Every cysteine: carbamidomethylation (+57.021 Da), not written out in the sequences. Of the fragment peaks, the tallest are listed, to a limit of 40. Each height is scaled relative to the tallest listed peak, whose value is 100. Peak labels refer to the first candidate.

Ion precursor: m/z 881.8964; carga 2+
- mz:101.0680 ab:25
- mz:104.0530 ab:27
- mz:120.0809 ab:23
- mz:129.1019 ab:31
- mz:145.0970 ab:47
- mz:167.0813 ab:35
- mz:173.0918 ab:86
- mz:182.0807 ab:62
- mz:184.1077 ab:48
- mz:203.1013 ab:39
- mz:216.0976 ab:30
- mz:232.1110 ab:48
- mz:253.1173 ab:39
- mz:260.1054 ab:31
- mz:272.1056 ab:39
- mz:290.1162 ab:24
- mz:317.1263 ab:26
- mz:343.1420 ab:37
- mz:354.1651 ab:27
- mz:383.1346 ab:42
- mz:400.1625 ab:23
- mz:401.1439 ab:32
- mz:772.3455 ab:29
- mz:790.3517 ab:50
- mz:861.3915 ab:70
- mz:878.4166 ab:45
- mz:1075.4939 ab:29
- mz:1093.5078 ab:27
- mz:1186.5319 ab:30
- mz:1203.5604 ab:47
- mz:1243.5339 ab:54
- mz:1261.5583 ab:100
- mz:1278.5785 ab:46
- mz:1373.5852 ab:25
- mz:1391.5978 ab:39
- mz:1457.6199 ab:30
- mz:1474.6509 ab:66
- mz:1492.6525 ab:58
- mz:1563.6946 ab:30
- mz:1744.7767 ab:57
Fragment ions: y1 +Y (182.08), y2 +A (253.12), y3 +T (354.17), b2 +QM (260.11), b3 +G (317.13), b8 (878.42), b10 +SQ (1093.51), b12 +QG (1278.58), b4-18 (400.16), b4-17 (401.14), b7-17 (790.35), b8-17 (861.39), b10-18 (1075.49), b11-18 (1203.56), b12-17 (1261.56), b14-18 (1492.65), b15-18 (1563.69), a2 (232.11), int TA-28 (145.10), int TA (173.09), int TN (216.10), int MGT-18 (272.11), int MGT (290.12), Imm-M (104.05), Imm-F (120.08)
Sequence: QMGTNKFASQQGMTAY (0.99)
Monoisotopic mass: 1761.7814 Da
Precursor error: -1.8 ppm
Explained intensity: 65%
Bond coverage: 8 of 15
From protein: Calponin-1 (Cnn1, Q08091)
Position in protein: 167-182
Protein's organism: Mus musculus
Observed mass: 1761.778 Da
Order taken from the database: Q1-M2, T4-A8, S9-Q10, Q11-G12

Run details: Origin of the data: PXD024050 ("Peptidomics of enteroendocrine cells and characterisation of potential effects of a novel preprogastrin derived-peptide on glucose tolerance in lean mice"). Derived from Mus musculus. Sample preparation did not include digestion with a protease. The instrument in this experiment was Q Exactive.